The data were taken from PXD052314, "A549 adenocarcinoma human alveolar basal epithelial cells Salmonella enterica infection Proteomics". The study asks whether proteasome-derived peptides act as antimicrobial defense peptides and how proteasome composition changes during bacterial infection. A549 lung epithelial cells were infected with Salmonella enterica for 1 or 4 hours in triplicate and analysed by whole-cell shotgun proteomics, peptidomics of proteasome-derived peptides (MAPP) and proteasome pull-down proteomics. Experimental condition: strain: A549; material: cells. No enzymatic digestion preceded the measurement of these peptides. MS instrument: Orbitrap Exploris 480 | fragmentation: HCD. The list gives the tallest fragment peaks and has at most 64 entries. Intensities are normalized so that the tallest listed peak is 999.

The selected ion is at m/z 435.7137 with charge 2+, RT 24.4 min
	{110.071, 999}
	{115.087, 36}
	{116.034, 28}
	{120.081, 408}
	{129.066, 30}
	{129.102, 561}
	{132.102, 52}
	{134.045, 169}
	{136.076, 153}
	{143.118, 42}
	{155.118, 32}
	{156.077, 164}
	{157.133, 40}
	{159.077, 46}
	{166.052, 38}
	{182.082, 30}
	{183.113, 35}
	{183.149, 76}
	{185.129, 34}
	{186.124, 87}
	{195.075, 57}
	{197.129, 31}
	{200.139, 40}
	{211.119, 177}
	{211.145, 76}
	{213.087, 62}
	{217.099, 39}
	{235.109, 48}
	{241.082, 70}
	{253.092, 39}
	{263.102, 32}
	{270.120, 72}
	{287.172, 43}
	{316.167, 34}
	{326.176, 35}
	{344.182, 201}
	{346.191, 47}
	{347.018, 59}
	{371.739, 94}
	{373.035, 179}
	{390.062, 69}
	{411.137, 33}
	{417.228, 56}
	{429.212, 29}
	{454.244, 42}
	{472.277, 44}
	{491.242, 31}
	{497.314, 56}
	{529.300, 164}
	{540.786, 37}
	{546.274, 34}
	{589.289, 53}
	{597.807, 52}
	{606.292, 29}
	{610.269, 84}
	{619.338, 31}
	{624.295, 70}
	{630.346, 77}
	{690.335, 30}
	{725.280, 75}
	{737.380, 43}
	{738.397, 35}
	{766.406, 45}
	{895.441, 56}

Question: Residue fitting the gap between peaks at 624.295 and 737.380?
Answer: The separation is 113.085, consistent with leucine or isoleucine (L/I) at residue mass 113.084.

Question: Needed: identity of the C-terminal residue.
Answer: That is aspartate (D).

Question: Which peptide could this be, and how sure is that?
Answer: [-17.0265]-QETGKPLD - confident, 99%

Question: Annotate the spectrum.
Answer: y1-H2O 116.034, y1 134.045, a2 213.087, b2 241.082, y3 344.182, y4 472.277, y5 529.300, b6-H2O 606.292, b6 624.295, y6 630.346, b7 737.380

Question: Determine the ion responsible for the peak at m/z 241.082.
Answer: That's b2 at m/z 241.082, in other words the first 2 residues (QE), charge 1+.